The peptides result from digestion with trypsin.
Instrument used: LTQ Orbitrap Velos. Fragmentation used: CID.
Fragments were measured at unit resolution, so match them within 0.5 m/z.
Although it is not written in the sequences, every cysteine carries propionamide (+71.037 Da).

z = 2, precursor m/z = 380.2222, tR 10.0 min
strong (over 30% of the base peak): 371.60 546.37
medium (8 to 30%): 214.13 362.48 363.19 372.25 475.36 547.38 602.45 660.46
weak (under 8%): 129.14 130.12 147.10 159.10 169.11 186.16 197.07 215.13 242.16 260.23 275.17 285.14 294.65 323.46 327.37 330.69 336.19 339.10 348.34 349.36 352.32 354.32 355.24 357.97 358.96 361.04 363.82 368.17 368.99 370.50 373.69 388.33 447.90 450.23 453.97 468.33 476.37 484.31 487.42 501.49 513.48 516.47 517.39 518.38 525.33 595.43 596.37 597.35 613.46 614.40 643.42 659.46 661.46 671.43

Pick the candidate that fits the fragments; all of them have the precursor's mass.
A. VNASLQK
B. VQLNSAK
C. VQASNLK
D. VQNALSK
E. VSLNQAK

VNASLQK, candidate A. b and y ions that find a matching peak: 11 for A, 4 for B, 5 for C, 4 for D and 4 for E.

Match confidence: 0.99
Peak assignments: {"147.10": "y1", "388.33": "y3", "475.36": "y4", "546.37": "y5", "660.46": "y6", "214.13": "b2", "285.14": "b3", "372.25": "b4", "613.46": "b6", "129.14": "y1-H2O", "643.42": "y6-NH3", "197.07": "b2-NH3", "354.32": "b4-H2O", "355.24": "b4-NH3", "596.37": "b6-NH3", "186.16": "a2", "371.60": "precursor-H2O^2+", "476.37": "y4 isotope", "547.38": "y5 isotope", "597.35": "b6-NH3 isotope", "661.46": "y6 isotope"}